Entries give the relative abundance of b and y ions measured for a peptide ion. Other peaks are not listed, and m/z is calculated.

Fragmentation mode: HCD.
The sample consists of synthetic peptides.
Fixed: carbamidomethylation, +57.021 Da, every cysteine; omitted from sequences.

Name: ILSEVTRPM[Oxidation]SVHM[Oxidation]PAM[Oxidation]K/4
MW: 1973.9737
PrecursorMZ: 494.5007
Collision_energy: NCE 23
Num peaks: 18
147.113 1 y1
227.175 11 b2
294.148 1 y2
314.207 1 b3
373.670 1 y6++
456.243 1 b12+++
462.238 2 y4
478.561 1 y12+++
511.584 2 y13+++
554.598 4 y14+++
583.609 100 y15+++
609.273 1 y5
610.297 1 b16+++
621.304 21 y16+++
717.339 3 y12++
766.873 6 y13++
831.394 1 y14++
874.910 2 y15++

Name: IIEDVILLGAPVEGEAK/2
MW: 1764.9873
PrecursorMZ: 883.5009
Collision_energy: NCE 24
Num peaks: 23
147.113 1 y1
218.150 2 y2
227.175 6 b2
347.193 1 y3
356.218 1 b3
404.214 4 y4
471.245 7 b4
533.257 3 y5
570.313 28 b5
683.397 36 b6
729.378 23 y7
796.482 34 b7
800.415 18 y8
857.436 100 y9
909.566 11 b8
966.587 5 b9
970.520 34 y10
1037.624 2 b10
1083.604 24 y11
1196.688 19 y12
1295.757 2 y13
1410.784 3 y14
1539.826 3 y15

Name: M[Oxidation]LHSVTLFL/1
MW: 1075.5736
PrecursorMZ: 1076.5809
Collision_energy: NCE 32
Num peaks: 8
261.127 7 b2
398.186 100 b3
485.218 68 b4
584.286 61 b5
685.334 71 b6
798.418 66 b7
816.461 38 y7
945.486 35 b8

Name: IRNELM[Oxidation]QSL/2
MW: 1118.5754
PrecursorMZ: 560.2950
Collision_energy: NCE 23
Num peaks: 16
132.102 12 y1
219.134 41 y2
270.192 7 b2
347.193 15 y3
387.202 16 b6++
451.232 31 b7++
494.228 17 y4
494.748 100 b8++
513.278 10 b4
607.312 3 y5
626.362 44 b5
773.397 71 b6
850.398 5 y7
901.456 63 b7
988.488 16 b8
1006.499 4 y8

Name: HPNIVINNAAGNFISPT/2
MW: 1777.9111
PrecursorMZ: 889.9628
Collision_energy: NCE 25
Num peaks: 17
217.118 100 y2
235.119 8 b2
304.150 56 y3
561.314 7 b5
608.315 8 b12++
674.398 10 b6
681.849 58 b13++
738.391 5 b14++
781.907 16 b15++
973.521 12 b9
1044.558 21 b10
1101.580 8 b11
1215.623 13 b12
1362.691 13 b13
1475.775 37 b14
1544.807 12 y15
1562.807 33 b15

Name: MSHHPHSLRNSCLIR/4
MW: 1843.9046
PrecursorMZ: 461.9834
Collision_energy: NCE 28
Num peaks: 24
175.119 6 y1
219.080 3 b2
288.203 2 y2
324.679 1 y5++
356.139 7 b3
364.158 4 b6++
401.287 2 y3
419.228 7 y10+++
451.579 44 y11+++
459.751 1 y7++
482.216 2 b12+++
493.198 10 b4
497.265 25 y12+++
542.267 2 b9++
542.951 30 y13+++
559.809 41 y9++
571.962 88 y14+++
628.338 21 y10++
642.804 1 b11++
676.864 100 y11++
722.820 1 b12++
745.394 37 y12++
762.393 1 y6
779.362 1 b13++

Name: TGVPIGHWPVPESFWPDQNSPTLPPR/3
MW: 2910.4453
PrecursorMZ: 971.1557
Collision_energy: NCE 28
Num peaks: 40
159.076 2 b2
175.119 5 y1
258.145 7 b3
272.172 3 y2
340.708 2 y6++
355.198 2 b4
369.224 87 y3
468.282 1 b5
473.251 1 b9++
482.309 2 y4
505.275 1 y9++
522.785 2 b10++
571.311 1 b11++
583.356 2 y5
611.315 50 y11++
635.833 2 b12++
662.362 4 b7
679.349 7 b13++
680.409 20 y6
704.354 27 y12++
752.883 5 b14++
767.441 12 y7
845.922 13 b15++
848.441 14 b8
881.484 9 y8
894.449 3 b16++
934.452 8 y16++
945.494 2 b9
1009.543 7 y9
1044.562 37 b10
1116.529 3 b20++
1124.569 8 y10
1125.553 5 y19++
1221.622 100 y11
1270.658 3 b12
1327.661 5 y23++
1357.690 3 b13
1407.702 10 y12
1504.758 15 b14
1690.838 14 b15

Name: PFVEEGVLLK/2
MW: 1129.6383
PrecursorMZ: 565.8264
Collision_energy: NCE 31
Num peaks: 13
147.113 49 y1
245.128 98 b2
260.197 20 y2
344.197 20 b3
373.281 15 y3
473.239 7 b4
529.371 16 y5
658.413 16 y6
758.372 17 b7
787.456 59 y7
871.456 11 b8
886.524 100 y8
1033.593 49 y9

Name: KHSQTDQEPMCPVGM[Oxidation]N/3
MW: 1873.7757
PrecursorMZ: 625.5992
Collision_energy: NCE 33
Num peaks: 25
133.061 100 y1
266.161 10 b2
280.096 22 y2
337.118 28 y3
349.167 13 b6++
353.193 4 b3
413.196 14 b7++
436.186 3 y4
477.717 24 b8++
481.252 6 b4
526.244 29 b9++
533.239 31 y5
582.299 8 b5
591.764 14 b10++
671.779 44 b11++
693.269 8 y6
697.326 21 b6
720.306 6 b12++
769.840 5 b13++
798.351 7 b14++
825.385 15 b7
921.363 8 y8
954.428 35 b8
1182.521 7 b10
1342.551 5 b11

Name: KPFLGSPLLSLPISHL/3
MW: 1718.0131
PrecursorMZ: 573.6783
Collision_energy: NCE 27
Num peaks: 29
132.102 1 y1
226.155 1 b2
269.161 8 y2
283.668 24 y5++
340.211 3 y6++
356.193 15 y3
364.211 6 b7++
373.223 1 b3
420.753 3 b8++
440.269 1 y8++
469.277 4 y4
477.295 4 b9++
486.307 2 b4
520.811 6 b10++
543.329 1 b5
545.337 1 y10++
566.330 100 y5
577.353 2 b11++
630.361 12 b6
679.414 7 y6
727.414 1 b7
766.446 27 y7
794.466 1 b15++
840.498 33 b8
879.530 9 y8
953.582 6 b9
992.614 1 y9
1040.614 14 b10
1153.698 4 b11

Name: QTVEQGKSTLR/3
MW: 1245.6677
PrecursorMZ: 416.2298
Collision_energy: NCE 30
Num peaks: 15
175.119 38 y1
230.114 4 b2
288.203 5 y2
302.692 3 y5++
331.203 14 y6++
389.251 17 y3
395.233 18 y7++
459.754 35 y8++
476.283 100 y4
509.288 28 y9++
559.812 4 y10++
604.378 9 y5
661.399 40 y6
789.458 18 y7
918.500 4 y8